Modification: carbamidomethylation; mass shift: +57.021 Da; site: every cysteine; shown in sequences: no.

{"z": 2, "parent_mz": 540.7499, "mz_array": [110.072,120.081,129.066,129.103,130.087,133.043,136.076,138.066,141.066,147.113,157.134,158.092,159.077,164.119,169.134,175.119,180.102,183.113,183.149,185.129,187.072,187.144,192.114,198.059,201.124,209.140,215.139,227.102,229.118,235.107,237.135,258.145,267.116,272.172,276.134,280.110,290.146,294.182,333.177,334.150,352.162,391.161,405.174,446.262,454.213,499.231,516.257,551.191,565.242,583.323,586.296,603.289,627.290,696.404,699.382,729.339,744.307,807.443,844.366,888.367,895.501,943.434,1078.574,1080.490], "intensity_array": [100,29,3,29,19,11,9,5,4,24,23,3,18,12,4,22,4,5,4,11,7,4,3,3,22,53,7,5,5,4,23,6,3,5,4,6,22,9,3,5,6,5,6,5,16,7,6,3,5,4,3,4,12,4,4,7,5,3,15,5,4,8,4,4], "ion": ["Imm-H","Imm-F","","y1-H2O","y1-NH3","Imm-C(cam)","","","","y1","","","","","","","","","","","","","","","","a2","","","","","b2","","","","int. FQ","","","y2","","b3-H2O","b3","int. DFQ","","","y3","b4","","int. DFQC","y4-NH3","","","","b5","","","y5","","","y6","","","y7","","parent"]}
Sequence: HVDFQCFK, 99%
Modifications: only the fixed ones
Formula: C49H69N13O13S
Monoisotopic mass: 1079.4859 Da
Mass error: -0.6 ppm
Explained intensity: 58%
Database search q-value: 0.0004
Precursor neutral mass: 1079.485 Da

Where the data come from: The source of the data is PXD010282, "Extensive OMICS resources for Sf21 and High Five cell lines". Species listed for the study: Spodoptera frugiperda and Trichoplusia ni. Sample details: strain: Sf21; material: cells; extract: tryptic peptides, high pH reversed-phase prefractionated; method: MaxQuant Andromeda peak list, HCD FTMS. Proteolytic enzyme: trypsin. Note that fragments of known charge are reported as if singly charged.